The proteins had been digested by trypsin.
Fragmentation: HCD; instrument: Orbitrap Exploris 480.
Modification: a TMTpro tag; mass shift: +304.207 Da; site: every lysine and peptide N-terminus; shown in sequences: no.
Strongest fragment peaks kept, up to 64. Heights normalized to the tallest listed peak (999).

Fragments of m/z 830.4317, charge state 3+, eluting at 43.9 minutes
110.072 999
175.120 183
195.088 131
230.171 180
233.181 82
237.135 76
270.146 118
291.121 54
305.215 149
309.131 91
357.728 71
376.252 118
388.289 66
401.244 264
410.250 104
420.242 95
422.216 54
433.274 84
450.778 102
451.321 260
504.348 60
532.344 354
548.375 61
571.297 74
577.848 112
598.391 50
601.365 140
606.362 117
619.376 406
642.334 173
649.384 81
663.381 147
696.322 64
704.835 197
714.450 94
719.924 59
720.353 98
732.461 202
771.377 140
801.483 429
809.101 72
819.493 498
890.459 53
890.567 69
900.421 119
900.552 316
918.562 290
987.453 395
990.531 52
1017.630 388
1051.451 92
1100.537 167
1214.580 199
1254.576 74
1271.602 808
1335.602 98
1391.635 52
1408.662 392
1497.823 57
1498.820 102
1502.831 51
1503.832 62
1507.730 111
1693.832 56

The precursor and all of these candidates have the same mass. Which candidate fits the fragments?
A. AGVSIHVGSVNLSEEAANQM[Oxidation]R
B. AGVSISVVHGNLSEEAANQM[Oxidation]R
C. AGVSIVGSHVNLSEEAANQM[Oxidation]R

Option B. Tally of matched b and y ions: 10 for A, 15 for B and 10 for C.

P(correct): 99%
Peak labels: imm H (110.07), y_12-64 (1271.60), b_6 (819.49), b_6-18 (801.48), b_4 (619.38), y_9-64 (987.45), y_13-64 (1408.66), b_8 (1017.63), b_3 (532.34), b_7-18 (900.55), b_7 (918.56), b_5 (732.46), y_11-64 (1214.58), y_1 (175.12), y_6-64 (642.33), y_10-64 (1100.54), cleaved tag (305.22), b_11^2 (663.38), b_4-18 (601.37), y_7-64 (771.38), internal HG (195.09), y_8-64 (900.42), b_1 (376.25), b_10^2 (606.36), b_9^2 (577.85), y_14-64 (1507.73), y_12 (1335.60), b_5-18 (714.45), y_9 (1051.45), internal HGN (309.13), b_2 (433.27), internal VH (237.14), y_5-64 (571.30), precursor-64^3 (809.10), a_7 (890.57), a_3 (504.35), b_12^2 (719.92), y_16-64 (1693.83), internal HGNL (422.22)